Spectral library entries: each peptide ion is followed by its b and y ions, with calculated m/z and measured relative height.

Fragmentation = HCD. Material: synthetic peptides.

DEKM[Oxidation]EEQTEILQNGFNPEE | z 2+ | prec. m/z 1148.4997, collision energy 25
277.103 [1%] y2
373.172 [1%] b3
374.156 [100%] y3
488.199 [21%] y4
520.207 [2%] b4
635.267 [2%] y5
649.250 [5%] b5
692.289 [5%] y6
778.292 [6%] b6
806.332 [10%] y7
906.351 [6%] b7
934.390 [16%] y8
961.925 [3%] b16(2+)
1007.399 [4%] b8
1026.465 [2%] y17(2+)
1047.474 [19%] y9
1136.441 [9%] b9
1160.558 [3%] y10
1249.525 [13%] b10
1362.609 [6%] b11
1490.668 [3%] b12

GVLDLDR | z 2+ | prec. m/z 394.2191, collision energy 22
157.097 [27%] b2
175.119 [4%] y1
270.181 [4%] b3
290.146 [3%] y2
316.174 [23%] y5(2+)
365.708 [1%] y6(2+)
385.208 [4%] b4
403.230 [22%] y3
498.292 [1%] b5
518.257 [51%] y4
613.319 [1%] b6
631.341 [100%] y5

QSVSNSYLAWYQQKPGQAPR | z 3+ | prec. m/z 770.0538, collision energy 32
175.119 [8%] y1
216.098 [12%] b2
272.172 [13%] y2
315.166 [6%] b3
343.209 [9%] y3
528.289 [5%] y5
586.812 [7%] y10(2+)
625.342 [100%] y6
679.852 [11%] y11(2+)
753.437 [20%] y7
881.495 [20%] y8
919.447 [11%] b16(2+)
953.982 [5%] y16(2+)
1009.554 [22%] y9
1067.521 [4%] b19(2+)
1172.617 [27%] y10
1358.696 [6%] y11

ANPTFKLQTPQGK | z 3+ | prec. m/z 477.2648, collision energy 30
147.113 [22%] y1
186.087 [37%] b2
204.134 [12%] y2
283.140 [4%] b3
332.193 [4%] y3
429.246 [34%] y4
450.269 [5%] y8(2+)
523.803 [20%] y9(2+)
530.293 [15%] y5
574.327 [32%] y10(2+)
622.854 [100%] y11(2+)
658.352 [13%] y6
659.351 [5%] b6
771.436 [19%] y7
772.435 [10%] b7
899.531 [7%] y8
1046.599 [7%] y9

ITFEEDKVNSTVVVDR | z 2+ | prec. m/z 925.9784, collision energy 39
175.119 [100%] y1
215.139 [22%] b2
290.146 [15%] y2
389.214 [14%] y3
488.283 [17%] y4
587.351 [14%] y5
688.399 [10%] y6
775.431 [22%] y7
889.474 [80%] y8
988.542 [52%] y9
1116.637 [32%] y10
1231.664 [17%] y11
1360.707 [13%] y12

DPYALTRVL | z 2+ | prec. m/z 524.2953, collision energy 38
132.102 [3%] y1
213.087 [29%] b2
231.170 [2%] y2
376.150 [19%] b3
387.271 [6%] y3
409.214 [1%] b7(2+)
447.187 [9%] b4
466.782 [2%] y8(2+)
488.319 [33%] y4
560.271 [1%] b5
601.403 [61%] y5
672.440 [100%] y6
835.504 [60%] y7
932.556 [1%] y8

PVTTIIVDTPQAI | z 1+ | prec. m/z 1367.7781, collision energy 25
197.128 [2%] b2
298.176 [9%] b3
399.224 [13%] b4
428.250 [25%] y4
512.308 [48%] b5
529.298 [13%] y5
625.392 [74%] b6
644.325 [3%] y6
724.460 [50%] b7
743.393 [11%] y7
839.487 [52%] b8
856.477 [10%] y8
940.535 [100%] b9
1037.588 [3%] b10
1165.646 [10%] b11
1236.683 [21%] b12

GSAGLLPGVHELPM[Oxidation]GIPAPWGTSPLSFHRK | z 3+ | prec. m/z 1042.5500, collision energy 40
145.061 [10%] b2
147.113 [6%] y1
216.098 [13%] b3
273.119 [45%] b4
303.214 [12%] y2
386.203 [42%] b5
440.273 [17%] y3
442.759 [16%] y7(2+)
486.275 [9%] y8(2+)
499.287 [12%] b6
565.309 [7%] y10(2+)
587.341 [18%] y4
658.349 [23%] y11(2+)
674.373 [31%] y5
706.875 [28%] y12(2+)
742.394 [9%] y13(2+)
787.457 [9%] y6
884.510 [85%] y7
889.489 [22%] b10
971.542 [41%] y8
1018.532 [37%] b11
1054.559 [8%] y19(2+)
1072.590 [27%] y9
1129.611 [100%] y10
1131.616 [45%] b12
1187.610 [10%] y21(2+)
1315.691 [40%] y11
1412.743 [85%] y12
1483.781 [12%] y13
1580.833 [95%] y14

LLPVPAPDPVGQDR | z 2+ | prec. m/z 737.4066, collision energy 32
175.119 [5%] y1
227.175 [23%] b2
290.146 [1%] y2
324.228 [20%] b3
393.691 [1%] y7(2+)
418.204 [1%] y3
423.297 [4%] b4
442.217 [56%] y8(2+)
475.226 [5%] y4
477.736 [8%] y9(2+)
520.349 [1%] b5
526.262 [55%] y10(2+)
574.294 [1%] y5
575.796 [4%] y11(2+)
591.386 [1%] b6
624.323 [2%] y12(2+)
671.347 [84%] y6
680.865 [2%] y13(2+)
786.374 [4%] y7
883.427 [40%] y8
954.464 [7%] y9
1051.517 [100%] y10
1150.585 [3%] y11
1247.638 [13%] y12

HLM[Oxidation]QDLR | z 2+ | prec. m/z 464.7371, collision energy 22
175.119 [3%] y1
251.150 [24%] b2
288.203 [100%] y2
321.139 [1%] b5(2+)
396.208 [3%] y6(2+)
398.186 [1%] b3
403.230 [1%] y3
526.244 [1%] b4
531.289 [2%] y4
641.271 [72%] b5
678.324 [20%] y5
754.355 [2%] b6
791.408 [12%] y6

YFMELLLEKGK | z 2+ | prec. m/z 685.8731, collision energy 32
147.113 [10%] y1
204.134 [19%] y2
311.139 [99%] b2
332.229 [37%] y3
400.766 [1%] y7(2+)
442.180 [12%] b3
461.272 [31%] y4
465.287 [2%] y8(2+)
530.807 [21%] y9(2+)
571.222 [11%] b4
574.356 [48%] y5
604.341 [21%] y10(2+)
684.306 [6%] b5
687.440 [54%] y6
797.390 [4%] b6
800.524 [50%] y7
910.474 [2%] b7
929.567 [56%] y8
1060.607 [100%] y9
1207.676 [15%] y10
1224.633 [1%] b10